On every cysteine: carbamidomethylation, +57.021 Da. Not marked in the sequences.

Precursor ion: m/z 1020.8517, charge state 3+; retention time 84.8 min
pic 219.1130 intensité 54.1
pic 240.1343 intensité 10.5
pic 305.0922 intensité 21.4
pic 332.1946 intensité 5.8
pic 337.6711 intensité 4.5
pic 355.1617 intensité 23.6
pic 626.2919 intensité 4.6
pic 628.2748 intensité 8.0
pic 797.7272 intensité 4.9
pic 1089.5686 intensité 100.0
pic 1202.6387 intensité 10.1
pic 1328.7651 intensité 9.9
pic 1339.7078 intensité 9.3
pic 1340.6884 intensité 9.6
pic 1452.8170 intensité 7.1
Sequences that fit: {"AFLPAADCLLEM[+15.9949]M[+15.9949]ILHLPSPVTAQAYR": "60%"}
Neutral mass: 3059.533 Da
Fragment ions:
219.1130 b(2)
240.1343 internal PAA
332.1946 b(3)
355.1617 internal PAAD
628.2748 internal PAADCL
1089.5686 y(10)
1202.6387 y(11)
1339.7078 y(12)
1452.8170 y(13)

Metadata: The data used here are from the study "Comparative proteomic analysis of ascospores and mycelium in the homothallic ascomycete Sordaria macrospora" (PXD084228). Sample: Sordaria macrospora. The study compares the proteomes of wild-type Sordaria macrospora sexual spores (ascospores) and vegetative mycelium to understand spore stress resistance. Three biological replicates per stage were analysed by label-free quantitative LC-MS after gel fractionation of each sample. The sample: genotype: wild type; medium: SWG medium. For digestion, trypsin was used. The spectra come from Q Exactive HF, and fragmentation was by HCD.